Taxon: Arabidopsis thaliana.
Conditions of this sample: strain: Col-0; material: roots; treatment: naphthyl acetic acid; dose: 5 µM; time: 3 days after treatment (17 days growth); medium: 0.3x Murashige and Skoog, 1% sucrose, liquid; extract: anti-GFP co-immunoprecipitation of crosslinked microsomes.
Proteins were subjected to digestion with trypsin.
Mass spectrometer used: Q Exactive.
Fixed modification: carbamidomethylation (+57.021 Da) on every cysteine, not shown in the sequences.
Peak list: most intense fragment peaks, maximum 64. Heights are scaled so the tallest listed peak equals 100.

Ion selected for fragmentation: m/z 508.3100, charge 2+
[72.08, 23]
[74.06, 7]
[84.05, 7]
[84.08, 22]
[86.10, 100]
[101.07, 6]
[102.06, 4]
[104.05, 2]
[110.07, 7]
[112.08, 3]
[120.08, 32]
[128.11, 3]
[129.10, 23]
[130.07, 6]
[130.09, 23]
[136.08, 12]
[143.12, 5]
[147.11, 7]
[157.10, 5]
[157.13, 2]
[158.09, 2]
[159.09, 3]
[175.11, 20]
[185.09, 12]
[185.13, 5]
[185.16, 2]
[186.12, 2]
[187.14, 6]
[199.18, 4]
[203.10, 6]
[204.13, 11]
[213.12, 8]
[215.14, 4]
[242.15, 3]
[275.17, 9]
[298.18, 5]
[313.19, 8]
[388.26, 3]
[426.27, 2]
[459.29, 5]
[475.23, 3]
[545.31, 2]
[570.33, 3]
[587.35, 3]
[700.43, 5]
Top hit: TTLLQALAGK
Estimated confidence: 0.99
Mods: none | Elemental formula: C45H82N12O14 | Calculated mass: 1014.6073 Da | Share of listed intensity explained: 67% | Neutral mass: 1014.605 Da | Stretches of unproven order: none
Fragment annotation: 147.11 = y1 +K; 204.13 = y2 +G; 275.17 = y3 +A; 388.26 = y4 +L; 459.29 = y5 +A; 587.35 = y6 +Q; 700.43 = y7 +L; 203.10 = b2 +TT; 129.10 = y1-H2O; 130.09 = y1-NH3; 186.12 = y2-H2O; 570.33 = y6-NH3; 185.09 = b2-H2O; 298.18 = b3-H2O; 74.06 = a1; 157.13 = int(AL-CO); 185.13 = int(AL); 187.14 = int(TL-CO); 215.14 = int(TL); 242.15 = int(LQ); 313.19 = int(LQA); 426.27 = int(LLQA); 84.05 = Q-NH3 immonium; 84.08 = K-NH3 immonium; 86.10 = L/I immonium; 101.07 = Q immonium